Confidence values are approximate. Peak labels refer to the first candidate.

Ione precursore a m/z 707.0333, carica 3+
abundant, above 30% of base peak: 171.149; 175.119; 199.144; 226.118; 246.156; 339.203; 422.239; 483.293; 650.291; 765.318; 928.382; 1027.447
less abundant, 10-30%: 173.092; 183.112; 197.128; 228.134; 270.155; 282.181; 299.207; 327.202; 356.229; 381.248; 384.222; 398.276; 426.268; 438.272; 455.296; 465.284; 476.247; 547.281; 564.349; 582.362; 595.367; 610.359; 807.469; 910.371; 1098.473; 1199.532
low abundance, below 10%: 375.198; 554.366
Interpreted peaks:
175.119  y1 +R
246.156  y2 +A
375.198  y3 +E
476.247  y4 +T
547.281  y5 +A
650.291  y6 +C
765.318  y7 +D
928.382  y8 +Y
1027.447  y9 +V
1098.473  y10 +A
1199.532  y11 +T
199.144  b2 +VV
327.202  b4 +AG
426.268  b5 +V
483.293  b6 +G
582.362  b7 +V
807.469  b9 +PQ
910.371  y8-H2O
465.284  b6-H2O
564.349  b7-H2O
171.149  a2
299.207  a4
398.276  a5
455.296  a6
554.366  a7
173.092  TA internal
197.128  VP internal
226.118  PQ internal
228.134  VAG internal
339.203  PQI internal
438.272  VPQI internal
610.359  PQITAV internal
Leading candidate: VVAGVGVPQITAVYDCATEAR
Match confidence: 99%
Other candidates: none
PTMs: none
Bond coverage: 17 of 20
Protein match: Inosine-5'-monophosphate dehydrogenase (guaB, A0A0B6AHX8)
Organism: Priestia megaterium
Order not fixed by the main ion series: A3-G4, P8-Q9

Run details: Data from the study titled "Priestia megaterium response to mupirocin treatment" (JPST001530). organism=Priestia megaterium NBRC 15308 = ATCC 14581. Experimental condition: strain: NBRC 15308 (ATCC 14581). Digestion was done with trypsin. Instrument for these spectra: Q Exactive.